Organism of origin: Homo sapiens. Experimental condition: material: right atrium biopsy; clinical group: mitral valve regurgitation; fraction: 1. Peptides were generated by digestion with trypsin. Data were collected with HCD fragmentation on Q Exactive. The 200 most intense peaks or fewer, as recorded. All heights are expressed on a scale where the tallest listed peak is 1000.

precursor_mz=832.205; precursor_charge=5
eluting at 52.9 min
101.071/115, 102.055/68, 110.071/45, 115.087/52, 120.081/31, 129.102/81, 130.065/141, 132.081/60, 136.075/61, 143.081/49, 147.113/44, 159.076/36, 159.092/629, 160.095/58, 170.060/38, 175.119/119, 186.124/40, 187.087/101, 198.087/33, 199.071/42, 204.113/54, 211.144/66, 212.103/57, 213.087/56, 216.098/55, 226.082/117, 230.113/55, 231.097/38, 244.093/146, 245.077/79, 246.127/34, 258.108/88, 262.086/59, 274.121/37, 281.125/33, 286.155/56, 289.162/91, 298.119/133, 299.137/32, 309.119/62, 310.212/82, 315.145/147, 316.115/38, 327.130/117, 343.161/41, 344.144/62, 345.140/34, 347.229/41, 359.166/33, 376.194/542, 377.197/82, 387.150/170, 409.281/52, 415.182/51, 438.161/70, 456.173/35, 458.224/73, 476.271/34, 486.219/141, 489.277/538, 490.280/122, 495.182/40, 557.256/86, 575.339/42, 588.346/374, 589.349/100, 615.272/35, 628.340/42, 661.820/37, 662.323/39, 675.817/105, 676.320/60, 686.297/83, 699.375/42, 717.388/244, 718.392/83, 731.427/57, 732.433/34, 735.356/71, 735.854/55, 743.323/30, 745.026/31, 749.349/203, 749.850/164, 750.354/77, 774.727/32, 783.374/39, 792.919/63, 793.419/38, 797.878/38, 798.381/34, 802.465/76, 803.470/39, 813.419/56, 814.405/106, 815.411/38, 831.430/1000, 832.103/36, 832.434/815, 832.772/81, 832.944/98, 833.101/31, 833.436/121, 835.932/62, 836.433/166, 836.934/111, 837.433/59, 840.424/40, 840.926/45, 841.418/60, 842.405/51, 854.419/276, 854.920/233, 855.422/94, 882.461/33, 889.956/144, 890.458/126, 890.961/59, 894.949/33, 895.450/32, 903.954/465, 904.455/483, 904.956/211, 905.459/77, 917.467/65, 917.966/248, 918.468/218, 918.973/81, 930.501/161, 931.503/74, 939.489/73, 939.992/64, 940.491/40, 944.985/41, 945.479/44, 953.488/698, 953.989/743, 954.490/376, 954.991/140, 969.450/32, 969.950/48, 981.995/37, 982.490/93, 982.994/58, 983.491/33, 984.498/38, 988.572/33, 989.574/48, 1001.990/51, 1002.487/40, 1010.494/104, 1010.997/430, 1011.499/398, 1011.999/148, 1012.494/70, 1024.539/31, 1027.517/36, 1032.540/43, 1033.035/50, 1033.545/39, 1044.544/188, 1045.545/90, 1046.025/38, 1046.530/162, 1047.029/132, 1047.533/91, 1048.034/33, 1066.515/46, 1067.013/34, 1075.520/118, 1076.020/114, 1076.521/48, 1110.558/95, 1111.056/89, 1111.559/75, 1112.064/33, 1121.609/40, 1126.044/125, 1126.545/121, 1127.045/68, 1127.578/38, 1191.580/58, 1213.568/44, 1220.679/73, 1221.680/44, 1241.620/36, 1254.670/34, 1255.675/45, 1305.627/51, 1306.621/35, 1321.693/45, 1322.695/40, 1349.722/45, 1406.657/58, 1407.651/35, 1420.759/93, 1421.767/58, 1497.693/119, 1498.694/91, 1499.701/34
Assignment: AADEVAEGKLNDHFPLVVWQTGSGTQTNM[Oxidation]NVNEVISNR
Assignment confidence: firm, 99%
Modifications: oxidation on M29
Calculated mass: 4155.9920 Da
Share of listed intensity explained: 57%
Cleavages seen: 29 of 37
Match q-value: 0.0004
Source protein: Fumarate hydratase, mitochondrial (FH, P07954)
Protein positions: 123-160
Observed mass: 4155.989 Da
Stretches of unproven order: K9-L10, N11-D12, T21-G24, T25-Q26, V31-N32
Fragment annotation:
101.071 → imm(Q)
102.055 → imm(E)
110.071 → imm(H)
115.087 → a2
120.081 → imm(F)
143.081 → b2
159.076 → int. TG
159.092 → imm(W)
160.095 → imm(W) iso1
175.119 → y1
186.124 → int. GK
198.087 → int. TN-H2O
211.144 → int. PL
216.098 → int. TN
226.082 → int. NE-H2O
230.113 → a3
244.093 → int. NE
245.077 → int. DE
258.108 → b3
262.086 → int. NM[Oxidation]
286.155 → int. VW
289.162 → y2
310.212 → int. PLV
315.145 → int. WQ
316.115 → int. ADE
343.161 → int. LND
344.144 → int. DEV
359.166 → y3-NH3
376.194 → y3
377.197 → y3 iso1
387.150 → b4
409.281 → int. PLVV
415.182 → int. ADEV
458.224 → a5
486.219 → b5
489.277 → y4
490.280 → y4 iso1
557.256 → b6
588.346 → y5
589.349 → y5 iso1
675.817 → b13++
676.320 → b13++ iso1
686.297 → b7
699.375 → y6-H2O
717.388 → y6
718.392 → y6 iso1
743.323 → b8
749.349 → b14++
749.850 → b14++ iso1
750.354 → b14++ iso2
797.878 → b15++
798.381 → b15++ iso1
813.419 → y7-H2O
814.405 → y7-NH3
815.411 → y7-NH3 iso1
841.418 → b24+++
854.419 → b16++
854.920 → b16++ iso1
855.422 → b16++ iso2
894.949 → b17-H2O++
895.450 → b17-H2O++ iso1
903.954 → b17++
904.455 → b17++ iso1
904.956 → b17++ iso2
905.459 → b17++ iso3
930.501 → y8
931.503 → y8 iso1
953.488 → b18++
953.989 → b18++ iso1
954.490 → b18++ iso2
954.991 → b18++ iso3
969.450 → y18++
969.950 → y18++ iso1
984.498 → b10
1027.517 → y9-NH3
1044.544 → y9
1045.545 → y9 iso1
1046.530 → b19++
1047.029 → b19++ iso1
1047.533 → b19++ iso2
1048.034 → b19++ iso3
1110.558 → b20++
1111.056 → b20++ iso1
1111.559 → b20++ iso2
1112.064 → b20++ iso3
1127.578 → y10-CH4SO
1191.580 → y10
1213.568 → b12
1241.620 → y11-CH4SO
1305.627 → y11
1306.621 → y11 iso1
1406.657 → y12
1407.651 → y12 iso1
1497.693 → b14
1498.694 → b14 iso1
1499.701 → b14 iso2